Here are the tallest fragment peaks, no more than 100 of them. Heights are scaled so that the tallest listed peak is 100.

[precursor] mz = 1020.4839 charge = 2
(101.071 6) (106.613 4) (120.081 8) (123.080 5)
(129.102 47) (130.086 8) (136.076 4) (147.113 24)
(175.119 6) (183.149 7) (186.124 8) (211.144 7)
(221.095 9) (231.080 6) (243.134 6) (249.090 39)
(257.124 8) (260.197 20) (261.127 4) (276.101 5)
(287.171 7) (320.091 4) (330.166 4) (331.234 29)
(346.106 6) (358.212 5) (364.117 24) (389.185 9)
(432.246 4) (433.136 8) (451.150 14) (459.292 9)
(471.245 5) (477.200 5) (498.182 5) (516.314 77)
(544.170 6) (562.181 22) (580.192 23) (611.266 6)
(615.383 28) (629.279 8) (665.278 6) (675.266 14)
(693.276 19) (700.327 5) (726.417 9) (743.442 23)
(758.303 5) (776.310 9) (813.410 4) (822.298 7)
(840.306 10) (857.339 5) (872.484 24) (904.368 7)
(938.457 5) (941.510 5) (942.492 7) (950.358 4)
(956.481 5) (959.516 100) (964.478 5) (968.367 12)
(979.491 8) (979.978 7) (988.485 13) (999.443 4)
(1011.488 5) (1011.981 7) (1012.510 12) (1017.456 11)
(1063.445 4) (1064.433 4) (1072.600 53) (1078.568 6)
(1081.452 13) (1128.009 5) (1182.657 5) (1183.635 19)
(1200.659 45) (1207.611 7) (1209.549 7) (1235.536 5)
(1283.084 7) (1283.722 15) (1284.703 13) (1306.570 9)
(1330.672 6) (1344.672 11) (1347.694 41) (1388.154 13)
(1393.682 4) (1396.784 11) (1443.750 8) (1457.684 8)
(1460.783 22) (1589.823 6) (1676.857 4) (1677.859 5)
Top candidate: M[Oxidation]TDSELM[Oxidation]QLSEQVGQALK
Certainty: secure
Modified residues: oxidation on M1 and oxidation on M7
Formula: C83H142N22O33S2
Calculated mass: 2038.9551 Da
Mass error: -0.9 ppm
Intensity explained: 79%
Cleavages seen: 16 of 17
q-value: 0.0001
Identified fragments: 101.071: immonium Q | 129.102: y(1)-18 | 130.086: y(1)-17 | 147.113: y(1) | 221.095: a(2) | 231.080: b(2)-18 | 243.134: EL internal | 249.090: b(2) | 257.124: GQA internal | 260.197: y(2) | 261.127: LM[Oxidation] internal | 276.101: M[Oxidation]Q internal | 330.166: SEL internal | 331.234: y(3) | 346.106: b(3)-18 | 364.117: b(3) | 389.185: LM[Oxidation]Q internal | 433.136: b(4)-18 | 451.150: b(4) | 459.292: y(4) | 477.200: SELM[Oxidation] internal | 516.314: y(5) | 562.181: b(5)-18 | 580.192: b(5) | 615.383: y(6) | 629.279: b(6)-64 | 665.278: a(6) | 675.266: b(6)-18 | 693.276: b(6) | 726.417: y(7)-17 | 743.442: y(7) | 776.310: b(7)-64 | 822.298: b(7)-18 | 840.306: b(7) | 872.484: y(8) | 904.368: b(8)-64 | 938.457: y(17)-17^2+ | 941.510: y(9)-18 | 942.492: y(9)-17 | 950.358: b(8)-18 | 959.516: y(9) | 968.367: b(8) | 988.485: prec-64^2+ | 1011.488: prec-18^2+ | 1011.981: prec-17^2+ | 1017.456: b(9)-64 | 1063.445: b(9)-18 | 1064.433: b(9)-17 | 1072.600: y(10) | 1081.452: b(9) | 1182.657: y(11)-18 | 1183.635: y(11)-17 | 1200.659: y(11) | 1330.672: y(12)-17 | 1347.694: y(12) | 1396.784: y(13)-64 | 1443.750: y(13)-17 | 1460.783: y(13) | 1589.823: y(14) | 1676.857: y(15) | 1677.859: y(15) 13C

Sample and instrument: Digestion: trypsin. MS instrument: Orbitrap Exploris 480 | fragmentation: HCD.